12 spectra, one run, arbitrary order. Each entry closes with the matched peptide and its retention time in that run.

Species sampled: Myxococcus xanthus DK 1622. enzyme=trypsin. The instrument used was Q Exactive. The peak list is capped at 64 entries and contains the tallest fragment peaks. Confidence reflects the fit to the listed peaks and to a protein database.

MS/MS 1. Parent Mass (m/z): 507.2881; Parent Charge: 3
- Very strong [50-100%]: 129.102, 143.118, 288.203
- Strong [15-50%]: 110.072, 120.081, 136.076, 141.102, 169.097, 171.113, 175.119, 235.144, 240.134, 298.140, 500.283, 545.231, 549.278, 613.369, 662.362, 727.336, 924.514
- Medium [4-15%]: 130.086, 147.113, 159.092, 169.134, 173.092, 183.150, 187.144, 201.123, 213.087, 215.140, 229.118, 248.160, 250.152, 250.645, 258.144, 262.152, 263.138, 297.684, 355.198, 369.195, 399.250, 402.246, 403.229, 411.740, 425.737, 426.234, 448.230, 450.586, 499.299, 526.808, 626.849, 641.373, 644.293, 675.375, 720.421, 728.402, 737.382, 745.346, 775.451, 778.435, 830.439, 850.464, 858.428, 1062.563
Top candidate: AVPAEKPVDLPDLR (confident)
Identified fragments: 143.12 -> a2+ | 171.11 -> b2+ | 175.12 -> y1+ | 250.15 -> b3-H2O+ | 250.65 -> y4++ | 288.20 -> y2+ | 298.14 -> int. PAE | 355.20 -> int. EKP | 403.23 -> y3+ | 426.23 -> int. PAEK | 450.59 -> y12+++ | 500.28 -> y4+ | 526.81 -> y9++ | 613.37 -> y5+ | 626.85 -> y11++ | 675.38 -> y12++ | 924.51 -> y8+
Apparently also in the isolation window: REGSDVTIITWSR (3+), giving 262.15 -> y2+ | 448.23 -> y3+ | 545.23 -> b5+ | 549.28 -> y4+ | 662.36 -> y5+ | 745.35 -> b7+ | 775.45 -> y6+ | 858.43 -> b8+
Recorded at 51.2 min

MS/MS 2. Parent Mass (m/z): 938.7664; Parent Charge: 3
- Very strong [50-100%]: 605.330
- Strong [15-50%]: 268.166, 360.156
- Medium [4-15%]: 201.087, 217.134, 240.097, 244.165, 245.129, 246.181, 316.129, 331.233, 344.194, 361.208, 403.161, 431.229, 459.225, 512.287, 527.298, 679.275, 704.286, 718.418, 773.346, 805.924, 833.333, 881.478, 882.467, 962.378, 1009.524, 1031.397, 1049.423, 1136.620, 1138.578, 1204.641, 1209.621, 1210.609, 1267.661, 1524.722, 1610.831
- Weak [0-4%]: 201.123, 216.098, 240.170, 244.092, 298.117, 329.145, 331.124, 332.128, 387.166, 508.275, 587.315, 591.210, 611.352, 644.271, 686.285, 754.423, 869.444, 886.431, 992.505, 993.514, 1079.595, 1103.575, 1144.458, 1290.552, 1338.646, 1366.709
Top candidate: MSQDELEESIQWEAEQYIPFDVK (confident)
Identified fragments: 201.09 -> int. EA | 201.12 -> int. SI | 216.10 -> int. SQ | 217.13 -> int. PF-CO | 244.09 -> int. QD | 245.13 -> int. PF | 246.18 -> y2+ | 298.12 -> int. WE-H2O | 316.13 -> int. WE | 329.15 -> int. AEQ | 331.12 -> int. SQD | 360.16 -> int. PFD | 361.21 -> y3+ | 387.17 -> int. WEA | 459.23 -> int. PFDV | 508.28 -> y4+ | 587.32 -> y5-H2O+ | 591.21 -> b5+ | 605.33 -> y5+ | 686.29 -> b6-H2O+ | 704.29 -> b6+ | 718.42 -> y6+ | 833.33 -> b7+ | 881.48 -> y7+ | 962.38 -> b8+ | 992.51 -> y8-NH3+ | 993.51 -> y8-NH3+ 13C | 1009.52 -> y8+ | 1031.40 -> b9-H2O+ | 1049.42 -> b9+ | 1138.58 -> y9+ | 1209.62 -> y10+ | 1290.55 -> b11+ | 1338.65 -> y11+ | 1524.72 -> y12+
Recorded at 113.9 min

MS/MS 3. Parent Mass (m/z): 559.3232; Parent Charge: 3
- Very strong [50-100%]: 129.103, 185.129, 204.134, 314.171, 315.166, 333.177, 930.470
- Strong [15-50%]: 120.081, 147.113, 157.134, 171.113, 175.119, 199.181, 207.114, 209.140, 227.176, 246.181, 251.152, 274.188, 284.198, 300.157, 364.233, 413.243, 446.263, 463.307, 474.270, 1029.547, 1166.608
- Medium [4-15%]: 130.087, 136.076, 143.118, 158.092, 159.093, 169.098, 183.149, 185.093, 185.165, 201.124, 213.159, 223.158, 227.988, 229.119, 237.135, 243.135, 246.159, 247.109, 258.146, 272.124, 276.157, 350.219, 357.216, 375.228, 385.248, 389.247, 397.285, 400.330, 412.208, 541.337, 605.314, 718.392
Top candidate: IAVLLHVPDIMAEVR (confident)
Identified fragments: 157.13 -> a2+ | 158.09 -> y1-NH3+ | 175.12 -> y1+ | 185.13 -> b2+ | 274.19 -> y2+ | 284.20 -> b3+ | 300.16 -> int. AEV | 350.22 -> int. LHV | 364.23 -> int. LLH | 397.29 -> b4+ | 463.31 -> int. VLLH | 474.27 -> y4+ | 605.31 -> y5+ | 718.39 -> y6+ | 930.47 -> y8+ | 1029.55 -> y9+ | 1166.61 -> y10+
Recorded at 93.7 min

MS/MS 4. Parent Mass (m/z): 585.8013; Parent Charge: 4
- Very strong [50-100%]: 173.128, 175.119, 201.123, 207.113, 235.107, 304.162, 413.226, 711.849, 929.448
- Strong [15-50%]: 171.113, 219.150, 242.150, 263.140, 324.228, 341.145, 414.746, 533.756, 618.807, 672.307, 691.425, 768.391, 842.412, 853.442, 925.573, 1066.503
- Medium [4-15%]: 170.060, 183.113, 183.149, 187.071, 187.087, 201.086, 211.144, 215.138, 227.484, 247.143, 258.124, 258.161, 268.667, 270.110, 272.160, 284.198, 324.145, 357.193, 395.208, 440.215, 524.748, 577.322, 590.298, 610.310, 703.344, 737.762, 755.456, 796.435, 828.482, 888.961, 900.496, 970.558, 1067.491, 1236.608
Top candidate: YAESLAGLIWGLHSGLSGDTHR (confident)
Identified fragments: 171.11 -> int. GL | 173.13 -> int. SL-CO | 175.12 -> y1+ | 183.11 -> int. SL-H2O | 201.09 -> int. AE | 201.12 -> int. SL | 235.11 -> b2+ | 242.15 -> int. LAG | 272.16 -> int. SLA | 284.20 -> int. GLI | 357.19 -> int. IWG | 413.23 -> y3+ | 524.75 -> y10-H2O++ | 533.76 -> y10++ | 590.30 -> y11++ | 618.81 -> y12++ | 672.31 -> y6+ | 711.85 -> y13++ | 768.39 -> y14++ | 842.41 -> y8+ | 853.44 -> y16++ | 888.96 -> y17++ | 929.45 -> y9+ | 1066.50 -> y10+ | 1236.61 -> y12+
Recorded at 94.1 min

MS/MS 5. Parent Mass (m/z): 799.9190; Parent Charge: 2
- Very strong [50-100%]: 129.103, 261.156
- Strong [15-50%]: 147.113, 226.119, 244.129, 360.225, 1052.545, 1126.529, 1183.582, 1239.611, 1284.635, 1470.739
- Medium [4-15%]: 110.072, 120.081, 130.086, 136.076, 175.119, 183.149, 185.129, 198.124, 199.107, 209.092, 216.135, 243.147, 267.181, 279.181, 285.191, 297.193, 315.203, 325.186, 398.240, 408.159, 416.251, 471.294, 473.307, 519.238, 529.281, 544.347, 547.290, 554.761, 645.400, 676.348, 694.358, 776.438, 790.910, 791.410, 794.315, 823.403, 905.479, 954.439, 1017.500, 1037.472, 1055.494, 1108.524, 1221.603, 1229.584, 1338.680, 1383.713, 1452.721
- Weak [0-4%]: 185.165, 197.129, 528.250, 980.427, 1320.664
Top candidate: KSVTMFEMTALVNK (confident)
Identified fragments: 120.08 -> Imm-F | 129.10 -> y1-H2O+ | 130.09 -> y1-NH3+ | 147.11 -> y1+ | 185.13 -> int. AL | 198.12 -> b2-H2O+ | 199.11 -> b2-NH3+ | 216.14 -> b2+ | 243.15 -> y2-H2O+ | 244.13 -> y2-NH3+ | 261.16 -> y2+ | 297.19 -> b3-H2O+ | 315.20 -> b3+ | 360.23 -> y3+ | 398.24 -> b4-H2O+ | 408.16 -> int. MFE | 416.25 -> b4+ | 473.31 -> y4+ | 519.24 -> b9-H2O++ | 528.25 -> b9++ | 529.28 -> b5-H2O+ | 544.35 -> y5+ | 547.29 -> b5+ | 554.76 -> b10-H2O++ | 645.40 -> y6+ | 676.35 -> b6-H2O+ | 694.36 -> b6+ | 776.44 -> y7+ | 790.91 -> precursor-H2O++ | 791.41 -> precursor-NH3++ | 823.40 -> b7+ | 905.48 -> y8+ | 954.44 -> b8+ | 1037.47 -> b9-H2O+ | 1052.55 -> y9+ | 1055.49 -> b9+ | 1108.52 -> b10-H2O+ | 1126.53 -> b10+ | 1183.58 -> y10+ | 1221.60 -> b11-H2O+ | 1239.61 -> b11+ | 1284.64 -> y11+ | 1320.66 -> b12-H2O+ | 1338.68 -> b12+ | 1383.71 -> y12+ | 1452.72 -> b13+ | 1470.74 -> y13+
Recorded at 67.1 min

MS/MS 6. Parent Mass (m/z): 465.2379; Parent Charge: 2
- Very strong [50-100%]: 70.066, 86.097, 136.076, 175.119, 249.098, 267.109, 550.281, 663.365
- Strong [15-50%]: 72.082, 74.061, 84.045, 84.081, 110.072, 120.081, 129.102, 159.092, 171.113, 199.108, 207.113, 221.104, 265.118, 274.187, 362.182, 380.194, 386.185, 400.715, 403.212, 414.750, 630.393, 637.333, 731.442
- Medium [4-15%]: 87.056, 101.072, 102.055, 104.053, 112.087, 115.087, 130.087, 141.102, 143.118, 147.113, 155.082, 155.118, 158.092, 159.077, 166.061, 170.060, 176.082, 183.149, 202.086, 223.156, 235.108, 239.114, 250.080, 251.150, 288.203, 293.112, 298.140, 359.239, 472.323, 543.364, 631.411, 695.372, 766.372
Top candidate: EHLFPMR (confident)
Identified fragments: 70.07 -> Imm-P | 84.05 -> Imm-E-H2O | 86.10 -> Imm-L/I | 102.06 -> a1+ | 104.05 -> Imm-M | 110.07 -> Imm-H | 112.09 -> Imm-R-NH3 | 120.08 -> Imm-F | 158.09 -> y1-NH3+ | 175.12 -> y1+ | 223.16 -> int. HL-CO | 239.11 -> a2+ | 249.10 -> b2-H2O+ | 251.15 -> int. HL | 267.11 -> b2+ | 362.18 -> b3-H2O+ | 380.19 -> b3+ | 386.19 -> y3-NH3+ | 400.72 -> y6++ | 403.21 -> y3+ | 550.28 -> y4+ | 663.37 -> y5+
Recorded at 34.4 min

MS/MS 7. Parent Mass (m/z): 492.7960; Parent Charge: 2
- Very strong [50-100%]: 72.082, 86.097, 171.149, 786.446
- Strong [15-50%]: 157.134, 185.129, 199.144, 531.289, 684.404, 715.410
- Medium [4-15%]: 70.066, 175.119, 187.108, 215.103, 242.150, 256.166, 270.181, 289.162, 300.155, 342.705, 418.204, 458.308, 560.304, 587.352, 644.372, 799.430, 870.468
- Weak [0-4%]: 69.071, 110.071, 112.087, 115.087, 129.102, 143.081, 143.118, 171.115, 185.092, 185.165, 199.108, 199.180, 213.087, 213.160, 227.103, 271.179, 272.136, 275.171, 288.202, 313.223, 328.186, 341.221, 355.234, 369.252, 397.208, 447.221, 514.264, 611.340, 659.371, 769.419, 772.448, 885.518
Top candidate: VVAALLENR (confident)
Identified fragments: 72.08 -> Imm-V | 86.10 -> Imm-L/I | 112.09 -> Imm-R-NH3 | 115.09 -> int. AA-CO | 143.08 -> int. AA | 143.12 -> int. VA-CO | 157.13 -> int. AL-CO | 171.12 -> int. VA | 171.15 -> a2+ | 175.12 -> y1+ | 185.13 -> int. AL | 199.14 -> b2+ | 242.15 -> int. VAA | 256.17 -> int. AAL | 270.18 -> b3+ | 272.14 -> y2-NH3+ | 289.16 -> y2+ | 313.22 -> a4+ | 341.22 -> b4+ | 355.23 -> int. VAAL | 369.25 -> int. AALL | 418.20 -> y3+ | 514.26 -> y4-NH3+ | 531.29 -> y4+ | 644.37 -> y5+ | 715.41 -> y6+ | 769.42 -> y7-NH3+ | 786.45 -> y7+ | 885.52 -> y8+
Apparently also in the isolation window: DVLVIGDGAK (2+), giving 215.10 -> b2+ | 275.17 -> y3+ | 328.19 -> b3+ | 447.22 -> y5+ | 560.30 -> y6+ | 659.37 -> y7+
Recorded at 42.4 min

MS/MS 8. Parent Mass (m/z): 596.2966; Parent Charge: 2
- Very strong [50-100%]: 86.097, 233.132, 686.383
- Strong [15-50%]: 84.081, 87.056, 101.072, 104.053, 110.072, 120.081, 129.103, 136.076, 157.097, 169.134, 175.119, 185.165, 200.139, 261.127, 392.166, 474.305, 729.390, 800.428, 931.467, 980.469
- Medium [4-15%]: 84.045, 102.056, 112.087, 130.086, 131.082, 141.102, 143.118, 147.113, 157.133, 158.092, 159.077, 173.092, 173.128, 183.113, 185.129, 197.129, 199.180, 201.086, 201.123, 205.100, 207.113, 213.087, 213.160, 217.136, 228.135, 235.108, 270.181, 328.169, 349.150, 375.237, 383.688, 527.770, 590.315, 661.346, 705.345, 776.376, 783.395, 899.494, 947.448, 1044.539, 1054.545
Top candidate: M[+15.9949]LMNPDVTVR (confident)
Identified fragments: 86.10 -> Imm-L/I | 87.06 -> Imm-N | 104.05 -> Imm-M | 112.09 -> Imm-R-NH3 | 158.09 -> y1-NH3+ | 173.13 -> int. VT-CO | 175.12 -> y1+ | 183.11 -> int. VT-H2O | 197.13 -> b2-CH4SO+ | 201.12 -> int. VT | 213.09 -> int. PD | 233.13 -> a2+ | 261.13 -> b2+ | 328.17 -> b3-CH4SO+ | 375.24 -> y3+ | 392.17 -> b3+ | 474.31 -> y4+ | 686.38 -> y6+ | 783.40 -> y7-NH3+ | 800.43 -> y7+ | 931.47 -> y8+
Recorded at 40.4 min

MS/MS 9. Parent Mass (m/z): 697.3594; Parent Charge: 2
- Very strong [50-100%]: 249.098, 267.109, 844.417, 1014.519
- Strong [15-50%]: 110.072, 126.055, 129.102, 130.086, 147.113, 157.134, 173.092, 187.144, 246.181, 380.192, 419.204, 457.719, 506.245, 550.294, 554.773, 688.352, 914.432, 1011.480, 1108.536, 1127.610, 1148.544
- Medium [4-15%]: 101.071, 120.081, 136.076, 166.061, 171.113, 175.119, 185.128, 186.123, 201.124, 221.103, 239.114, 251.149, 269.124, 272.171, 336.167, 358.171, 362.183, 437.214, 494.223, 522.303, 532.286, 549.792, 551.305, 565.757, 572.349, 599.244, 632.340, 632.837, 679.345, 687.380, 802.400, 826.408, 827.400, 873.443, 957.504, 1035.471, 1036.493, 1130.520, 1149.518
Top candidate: EHLGLPDRDDVK (confident)
Identified fragments: 110.07 -> Imm-H | 129.10 -> y1-H2O+ | 130.09 -> y1-NH3+ | 147.11 -> y1+ | 171.11 -> int. LG | 239.11 -> a2+ | 246.18 -> y2+ | 249.10 -> b2-H2O+ | 251.15 -> int. HL | 267.11 -> b2+ | 362.18 -> b3-H2O+ | 380.19 -> b3+ | 419.20 -> b4-H2O+ | 437.21 -> b4+ | 522.30 -> a5+ | 532.29 -> b5-H2O+ | 550.29 -> b5+ | 565.76 -> b10-H2O++ | 599.24 -> int. PDRDD | 632.34 -> y5+ | 632.84 -> y11++ | 688.35 -> precursor-H2O++ | 826.41 -> y7-H2O+ | 827.40 -> y7-NH3+ | 844.42 -> y7+ | 957.50 -> y8+ | 1014.52 -> y9+ | 1127.61 -> y10+ | 1130.52 -> b10-H2O+ | 1148.54 -> b10+
Recorded at 26.6 min

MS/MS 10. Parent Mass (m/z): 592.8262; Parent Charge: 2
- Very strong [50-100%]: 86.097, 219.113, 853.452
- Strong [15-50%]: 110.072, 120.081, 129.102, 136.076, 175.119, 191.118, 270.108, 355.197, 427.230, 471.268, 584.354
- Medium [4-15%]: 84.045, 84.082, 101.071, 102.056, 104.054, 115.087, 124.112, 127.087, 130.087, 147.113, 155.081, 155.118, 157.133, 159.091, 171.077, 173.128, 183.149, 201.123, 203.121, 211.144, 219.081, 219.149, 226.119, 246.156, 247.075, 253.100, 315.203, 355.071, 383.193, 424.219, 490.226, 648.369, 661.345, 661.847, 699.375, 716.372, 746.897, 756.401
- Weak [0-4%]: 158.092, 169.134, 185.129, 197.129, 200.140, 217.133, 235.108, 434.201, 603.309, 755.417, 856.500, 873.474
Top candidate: AFIPGDIPGAAR (confident)
Identified fragments: 86.10 -> Imm-L/I | 120.08 -> Imm-F | 127.09 -> int. PG-CO | 155.08 -> int. PG | 158.09 -> y1-NH3+ | 175.12 -> y1+ | 183.15 -> int. IP-CO | 191.12 -> a2+ | 211.14 -> int. IP | 219.11 -> b2+ | 226.12 -> int. PGA | 246.16 -> y2+ | 270.11 -> int. PGD | 383.19 -> int. IPGD | 427.23 -> y9++ | 471.27 -> y5+ | 584.35 -> y6+ | 699.38 -> y7+ | 756.40 -> y8+ | 853.45 -> y9+
Recorded at 56.7 min

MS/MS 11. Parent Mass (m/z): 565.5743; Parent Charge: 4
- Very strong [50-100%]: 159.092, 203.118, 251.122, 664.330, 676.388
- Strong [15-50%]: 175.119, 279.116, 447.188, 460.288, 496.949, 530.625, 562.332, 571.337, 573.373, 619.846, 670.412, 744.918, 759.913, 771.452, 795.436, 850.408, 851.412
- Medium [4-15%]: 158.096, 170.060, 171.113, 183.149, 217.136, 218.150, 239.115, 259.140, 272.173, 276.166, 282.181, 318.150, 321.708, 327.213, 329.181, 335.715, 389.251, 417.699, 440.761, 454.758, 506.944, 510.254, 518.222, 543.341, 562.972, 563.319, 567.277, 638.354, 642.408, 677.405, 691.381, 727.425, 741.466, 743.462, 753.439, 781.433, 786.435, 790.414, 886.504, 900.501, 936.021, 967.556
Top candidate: GLRPFVTHLDRPEAPLALTR (confident)
Identified fragments: 171.11 -> b2+ | 175.12 -> y1+ | 239.12 -> int. TH | 259.14 -> y2-NH3+ | 276.17 -> y2+ | 282.18 -> int. APL | 327.21 -> b3+ | 335.72 -> y6++ | 389.25 -> y3+ | 454.76 -> b8++ | 460.29 -> y4+ | 496.95 -> y13+++ | 506.94 -> b13+++ | 530.63 -> b14+++ | 543.34 -> a5+ | 562.33 -> y10++ | 562.97 -> b15+++ | 571.34 -> b5+ | 573.37 -> y5+ | 619.85 -> y11++ | 638.35 -> b11-NH3++ | 676.39 -> y12++ | 741.47 -> y7+ | 743.46 -> a7+ | 744.92 -> y13++ | 753.44 -> b7-H2O+ | 759.91 -> b13++ | 771.45 -> b7+ | 795.44 -> b14++ | 900.50 -> b16++ | 936.02 -> b17++ | 967.56 -> y9+
Apparently also in the isolation window: FMWPGYEAK (2+), giving 218.15 -> y2+ | 279.12 -> b2+ | 510.25 -> y4+ | 567.28 -> y5+ | 664.33 -> y6+ | 850.41 -> y7+
Recorded at 60.5 min

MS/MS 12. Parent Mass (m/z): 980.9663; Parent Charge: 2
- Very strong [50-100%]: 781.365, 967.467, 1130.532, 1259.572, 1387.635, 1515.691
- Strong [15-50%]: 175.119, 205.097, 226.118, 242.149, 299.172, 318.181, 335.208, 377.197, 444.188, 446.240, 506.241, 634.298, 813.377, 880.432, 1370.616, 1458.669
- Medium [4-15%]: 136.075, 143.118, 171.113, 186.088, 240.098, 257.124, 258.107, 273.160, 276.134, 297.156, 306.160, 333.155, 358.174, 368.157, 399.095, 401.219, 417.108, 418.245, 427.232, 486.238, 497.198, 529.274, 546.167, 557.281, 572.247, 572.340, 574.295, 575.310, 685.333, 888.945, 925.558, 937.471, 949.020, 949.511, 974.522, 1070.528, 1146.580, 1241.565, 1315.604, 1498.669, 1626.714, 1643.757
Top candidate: FGLQGAQEYSVFQEAMR (confident)
Identified fragments: 136.08 -> Imm-Y | 143.12 -> int. GL-CO | 171.11 -> int. GL | 175.12 -> y1+ | 186.09 -> int. QG | 205.10 -> b2+ | 240.10 -> int. QE-H2O | 242.15 -> int. LQ | 257.12 -> int. QGA | 258.11 -> int. QE | 276.13 -> int. FQ | 299.17 -> int. GLQ | 306.16 -> y2+ | 318.18 -> b3+ | 377.20 -> y3+ | 418.25 -> a4+ | 446.24 -> b4+ | 486.24 -> b5-NH3+ | 506.24 -> y4+ | 574.30 -> b6+ | 634.30 -> y5+ | 685.33 -> b7-NH3+ | 781.37 -> y6+ | 880.43 -> y7+ | 967.47 -> y8+ | 1130.53 -> y9+ | 1241.57 -> y10-H2O+ | 1259.57 -> y10+ | 1370.62 -> y11-NH3+ | 1387.64 -> y11+ | 1458.67 -> y12+ | 1498.67 -> y13-NH3+ | 1515.69 -> y13+ | 1626.71 -> y14-NH3+ | 1643.76 -> y14+
Recorded at 83.8 min